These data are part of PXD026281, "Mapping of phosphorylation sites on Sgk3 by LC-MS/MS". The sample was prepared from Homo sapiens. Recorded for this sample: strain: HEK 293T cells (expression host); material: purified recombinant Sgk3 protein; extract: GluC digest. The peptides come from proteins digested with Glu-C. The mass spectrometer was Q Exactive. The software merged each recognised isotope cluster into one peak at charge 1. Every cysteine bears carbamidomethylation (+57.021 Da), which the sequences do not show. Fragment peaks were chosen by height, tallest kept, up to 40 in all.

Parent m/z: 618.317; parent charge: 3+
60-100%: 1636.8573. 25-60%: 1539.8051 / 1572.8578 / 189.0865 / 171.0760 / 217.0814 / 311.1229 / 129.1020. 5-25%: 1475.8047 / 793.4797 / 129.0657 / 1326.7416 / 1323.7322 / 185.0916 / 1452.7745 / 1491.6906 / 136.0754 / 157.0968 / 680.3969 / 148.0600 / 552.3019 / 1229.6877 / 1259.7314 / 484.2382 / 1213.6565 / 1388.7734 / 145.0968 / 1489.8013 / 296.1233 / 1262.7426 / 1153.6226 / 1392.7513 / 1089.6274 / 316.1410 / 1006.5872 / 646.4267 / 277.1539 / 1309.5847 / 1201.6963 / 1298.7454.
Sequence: TDPSEGLM(ox)NVLKKIYE
Estimated confidence: high, 99%
Mods: oxidation on M8
Monoisotopic mass: 1851.9288 Da
Matched intensity: 72%
Backbone bonds with an ion: 11 of 15
Observed mass: 1851.929 Da
Order not shown by the fragments: T1-D2, G6-L7, N9-V10, K13-I14
Fragment matches: 136.0754 [Y immonium] | 148.0600 [y1] | 157.0968 [int. PS-CO] | 185.0916 [int. PS] | 189.0865 [a2] | 217.0814 [b2] | 277.1539 [int. IY] | 296.1233 [b3-H2O] | 311.1229 [y2] | 484.2382 [int. PSEGL] | 552.3019 [y4] | 680.3969 [y5] | 793.4797 [y6] | 1006.5872 [y8] | 1089.6274 [y9-CH4SO] | 1153.6226 [y9] | 1259.7314 [y11-CH4SO] | 1323.7322 [y11] | 1388.7734 [y12-CH4SO] | 1452.7745 [y12] | 1475.8047 [y13-CH4SO] | 1539.8051 [y13] | 1572.8578 [y14-CH4SO] | 1636.8573 [y14]